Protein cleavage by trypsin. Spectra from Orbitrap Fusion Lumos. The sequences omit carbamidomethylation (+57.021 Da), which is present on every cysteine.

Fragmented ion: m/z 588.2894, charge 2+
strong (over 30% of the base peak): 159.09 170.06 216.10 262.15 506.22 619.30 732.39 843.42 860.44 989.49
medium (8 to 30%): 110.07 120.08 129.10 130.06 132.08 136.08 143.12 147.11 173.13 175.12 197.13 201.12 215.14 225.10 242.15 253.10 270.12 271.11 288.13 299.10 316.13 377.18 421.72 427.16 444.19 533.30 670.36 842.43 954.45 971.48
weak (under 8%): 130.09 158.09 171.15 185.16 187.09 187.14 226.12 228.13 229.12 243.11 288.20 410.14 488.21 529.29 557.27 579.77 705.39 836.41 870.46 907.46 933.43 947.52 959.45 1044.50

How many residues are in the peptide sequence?
It contains 9 residues.

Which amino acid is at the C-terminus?
Arginine (R)

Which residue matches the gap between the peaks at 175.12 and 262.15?
Here the gap is 87.03, a match for serine (S) with its residue mass of 87.03.

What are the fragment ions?
y1+ (175.12) | y2+ (262.15) | y3+ (377.18) | y4+ (506.22) | y5+ (619.30) | y6+ (732.39) | y7+ (860.44) | y8+ (989.49) | b2+ (316.13) | b3+ (444.19) | b4+ (557.27) | b5+ (670.36) | y1-NH3+ (158.09) | y4-H2O+ (488.21) | y7-H2O+ (842.43) | y7-NH3+ (843.42) | y7-H2O++ (421.72) | y8-H2O+ (971.48) | b3-NH3+ (427.16) | a2+ (288.13) | prec-NH3++ (579.77) | internal QL (242.15) | Imm-W (159.09)

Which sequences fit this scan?
WEQLLEDSR, secure, 99%

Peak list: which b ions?
b2, b3, b4 and b5.

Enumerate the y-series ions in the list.
y1, y2, y3, y4, y5, y6, y7 and y8.

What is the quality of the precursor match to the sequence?
Theory gives m/z 588.2882; the error is then +2.0 ppm.